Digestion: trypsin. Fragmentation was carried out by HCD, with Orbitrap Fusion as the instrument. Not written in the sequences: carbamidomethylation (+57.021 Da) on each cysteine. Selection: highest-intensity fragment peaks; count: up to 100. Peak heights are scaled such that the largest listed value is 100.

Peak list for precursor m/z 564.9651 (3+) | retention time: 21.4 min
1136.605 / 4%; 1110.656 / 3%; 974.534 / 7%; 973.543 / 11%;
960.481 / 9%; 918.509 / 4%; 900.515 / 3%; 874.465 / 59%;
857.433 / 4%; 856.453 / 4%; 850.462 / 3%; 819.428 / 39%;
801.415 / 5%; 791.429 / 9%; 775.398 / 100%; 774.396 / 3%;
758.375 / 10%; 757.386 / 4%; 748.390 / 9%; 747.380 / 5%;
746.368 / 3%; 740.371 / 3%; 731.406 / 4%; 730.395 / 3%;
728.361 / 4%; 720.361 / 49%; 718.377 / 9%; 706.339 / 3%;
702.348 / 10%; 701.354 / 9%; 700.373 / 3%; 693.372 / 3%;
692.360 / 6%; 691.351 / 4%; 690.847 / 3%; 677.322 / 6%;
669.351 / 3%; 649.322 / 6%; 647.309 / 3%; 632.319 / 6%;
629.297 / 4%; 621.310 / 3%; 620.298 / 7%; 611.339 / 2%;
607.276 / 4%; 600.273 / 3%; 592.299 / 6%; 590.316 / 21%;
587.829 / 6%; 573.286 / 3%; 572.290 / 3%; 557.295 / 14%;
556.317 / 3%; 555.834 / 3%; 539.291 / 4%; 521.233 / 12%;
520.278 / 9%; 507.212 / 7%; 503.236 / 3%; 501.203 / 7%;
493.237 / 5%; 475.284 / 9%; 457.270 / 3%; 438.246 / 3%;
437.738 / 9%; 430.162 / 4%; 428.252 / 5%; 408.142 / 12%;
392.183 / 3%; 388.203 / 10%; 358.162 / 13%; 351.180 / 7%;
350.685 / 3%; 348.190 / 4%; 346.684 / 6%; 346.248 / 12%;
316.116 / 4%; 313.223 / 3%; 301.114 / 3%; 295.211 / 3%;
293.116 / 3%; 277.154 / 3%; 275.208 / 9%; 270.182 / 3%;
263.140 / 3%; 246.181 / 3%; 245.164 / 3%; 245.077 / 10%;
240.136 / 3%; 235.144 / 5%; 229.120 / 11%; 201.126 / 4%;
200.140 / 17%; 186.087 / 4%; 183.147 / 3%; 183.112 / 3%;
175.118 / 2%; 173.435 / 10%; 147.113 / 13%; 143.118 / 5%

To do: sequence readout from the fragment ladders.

The precursor appears at m/z 564.9651 with charge 3+; its neutral mass is 1691.873 Da.

Stepping through the y ions from the C-terminus, beginning from water plus a proton (19.018):
y1 147.113: +128.095 = K
y2 275.208: +128.095 = K
y3 346.248: +71.040 = A
y4 475.284: +129.036 = E
y5 590.316: +115.032 = D
y6 718.377: +128.061 = Q
y7 775.398: +57.021 = G
y8 874.465: +99.067 = V
y9 973.543: +99.078 = V
y10 1136.605: +163.062 = Y
Final y -> MH+: 556.28 = residues not identified by this step

Reading the b ions from the N-terminus, with a proton (1.007) as the start:
b2 200.140: +199.133 = a gap that could be A + K
b3 313.223: +113.083 = L/I
b4 428.252: +115.029 = D
b5 557.295: +129.043 = E
b6 720.361: +163.066 = Y
b7 819.428: +99.067 = V
b8 918.509: +99.081 = V

Sequence with mass gaps: [199.133]LDEYVVGQDEAKK. I and L are not distinguished.

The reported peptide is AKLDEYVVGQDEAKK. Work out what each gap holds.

- AK: calculated 199.132, observed 199.133
Total: 1691.873 Da calculated, 1691.873 Da from the precursor.

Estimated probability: 99%
Peak identities: 147.11 y1, 183.11 b2-17, 186.09 internal GQ, 200.14 b2, 201.13 internal LD-28, 229.12 internal LD, 235.14 internal YV-28, 245.08 internal DE, 263.14 internal YV, 275.21 y2, 293.12 internal EY, 295.21 b3-18, 301.11 internal GQD, 313.22 b3, 316.12 internal DEA, 346.25 y3, 350.69 y6-18^2, 351.18 y6-17^2, 358.16 internal LDE, 388.20 y7^2, 392.18 internal EYV, 408.14 internal DEY, 428.25 b4, 430.16 internal GQDE, 437.74 y8^2, 475.28 y4, 507.21 internal DEYV, 539.29 b5-18, 557.30 b5, 573.29 y5-17, 590.32 y5, 690.85 y12^2, 691.35 y12^2 isotope, 692.36 a6, 700.37 y6-18, 701.35 y6-17, 702.35 b6-18, 718.38 y6, 720.36 b6, 747.38 y13^2, 757.39 y7-18, 758.38 y7-17, 775.40 y7, 791.43 a7, 801.42 b7-18, 819.43 b7, 856.45 y8-18, 857.43 y8-17, 874.47 y8, 918.51 b8, 973.54 y9, 1136.61 y10